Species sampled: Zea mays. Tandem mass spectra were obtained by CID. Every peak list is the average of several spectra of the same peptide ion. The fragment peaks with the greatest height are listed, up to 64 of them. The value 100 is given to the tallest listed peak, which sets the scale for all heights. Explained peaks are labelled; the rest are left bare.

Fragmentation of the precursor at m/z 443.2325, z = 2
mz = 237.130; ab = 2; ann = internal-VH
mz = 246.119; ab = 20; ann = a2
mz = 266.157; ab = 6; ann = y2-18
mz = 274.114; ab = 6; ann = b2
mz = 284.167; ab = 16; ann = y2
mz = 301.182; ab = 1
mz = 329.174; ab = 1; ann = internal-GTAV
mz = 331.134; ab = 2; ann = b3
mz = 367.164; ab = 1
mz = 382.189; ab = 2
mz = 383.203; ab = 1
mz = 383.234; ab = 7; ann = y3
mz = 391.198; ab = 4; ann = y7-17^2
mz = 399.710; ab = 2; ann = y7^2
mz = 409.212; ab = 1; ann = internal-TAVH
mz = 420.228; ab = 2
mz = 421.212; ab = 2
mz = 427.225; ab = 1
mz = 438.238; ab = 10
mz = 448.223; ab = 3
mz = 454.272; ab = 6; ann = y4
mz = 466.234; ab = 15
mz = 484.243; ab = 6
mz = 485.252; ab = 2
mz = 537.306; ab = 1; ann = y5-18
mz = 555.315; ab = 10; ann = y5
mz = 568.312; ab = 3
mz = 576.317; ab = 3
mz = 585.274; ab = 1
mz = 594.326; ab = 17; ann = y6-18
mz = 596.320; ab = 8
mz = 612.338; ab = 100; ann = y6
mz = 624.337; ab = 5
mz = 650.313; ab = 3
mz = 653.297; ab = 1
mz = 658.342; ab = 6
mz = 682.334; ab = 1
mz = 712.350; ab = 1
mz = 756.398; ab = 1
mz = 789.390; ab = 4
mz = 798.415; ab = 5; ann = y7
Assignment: SWGTAVHK
Chance of being right: 0.99
Modifications: none
Explained intensity: 71%